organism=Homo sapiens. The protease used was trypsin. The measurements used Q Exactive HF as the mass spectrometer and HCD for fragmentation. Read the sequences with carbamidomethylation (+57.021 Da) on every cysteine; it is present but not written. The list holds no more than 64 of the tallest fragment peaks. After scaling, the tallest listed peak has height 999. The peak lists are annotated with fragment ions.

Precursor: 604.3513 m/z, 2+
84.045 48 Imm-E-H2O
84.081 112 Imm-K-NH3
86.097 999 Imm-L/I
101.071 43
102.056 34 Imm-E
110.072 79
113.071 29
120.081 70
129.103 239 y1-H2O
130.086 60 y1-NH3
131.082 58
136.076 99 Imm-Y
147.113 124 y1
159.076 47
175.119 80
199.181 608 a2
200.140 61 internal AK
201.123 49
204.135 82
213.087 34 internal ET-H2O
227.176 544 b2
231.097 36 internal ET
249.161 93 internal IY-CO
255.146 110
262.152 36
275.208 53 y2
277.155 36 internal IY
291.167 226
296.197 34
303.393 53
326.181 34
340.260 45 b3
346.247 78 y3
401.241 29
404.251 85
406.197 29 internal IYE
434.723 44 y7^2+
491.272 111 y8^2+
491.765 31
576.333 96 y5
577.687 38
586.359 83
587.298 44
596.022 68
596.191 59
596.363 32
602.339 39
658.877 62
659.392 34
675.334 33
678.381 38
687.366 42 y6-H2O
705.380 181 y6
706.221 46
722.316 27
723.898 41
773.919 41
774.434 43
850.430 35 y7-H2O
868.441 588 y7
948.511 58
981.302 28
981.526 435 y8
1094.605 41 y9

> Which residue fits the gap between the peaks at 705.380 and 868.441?
The distance between the peaks is 163.061, which fits the residue mass of tyrosine (Y), 163.063.

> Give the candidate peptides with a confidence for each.
1. LLIYETEAKK - very strong

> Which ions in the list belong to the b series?
b2 and b3.